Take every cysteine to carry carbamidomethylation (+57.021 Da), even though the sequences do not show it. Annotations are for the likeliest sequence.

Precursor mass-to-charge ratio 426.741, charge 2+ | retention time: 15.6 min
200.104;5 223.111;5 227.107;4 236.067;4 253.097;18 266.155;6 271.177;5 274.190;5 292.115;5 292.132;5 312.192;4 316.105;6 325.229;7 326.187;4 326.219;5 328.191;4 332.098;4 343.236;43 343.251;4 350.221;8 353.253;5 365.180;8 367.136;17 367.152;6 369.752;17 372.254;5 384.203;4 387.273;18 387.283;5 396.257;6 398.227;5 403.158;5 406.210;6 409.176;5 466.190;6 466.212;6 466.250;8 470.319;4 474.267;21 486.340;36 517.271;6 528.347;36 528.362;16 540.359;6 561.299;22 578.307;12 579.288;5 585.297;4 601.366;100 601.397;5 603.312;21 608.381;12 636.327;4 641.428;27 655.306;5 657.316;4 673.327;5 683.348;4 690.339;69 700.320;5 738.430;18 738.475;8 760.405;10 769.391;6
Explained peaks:
274.190: y2+
387.273: y3+
486.340: y4+
601.366: y5+
738.430: y6+
398.227: y7++
367.136: b4+
466.212: b5+
579.288: b6+
Hits:
1. GGHDVLVR: 99%
Mods: none | Formula: C36H61N13O11 | Calculated monoisotopic mass: 851.4613 Da | Intensity explained: 28% | Backbone bonds with an ion: 6 of 7 | Order not shown by the fragments: V7-R8

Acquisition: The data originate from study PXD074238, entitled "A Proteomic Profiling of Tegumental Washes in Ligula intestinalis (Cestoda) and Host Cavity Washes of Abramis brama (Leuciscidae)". Sample conditions: extract: PBS wash with protease inhibitors. Protease: trypsin. Spectra from timsTOF Pro.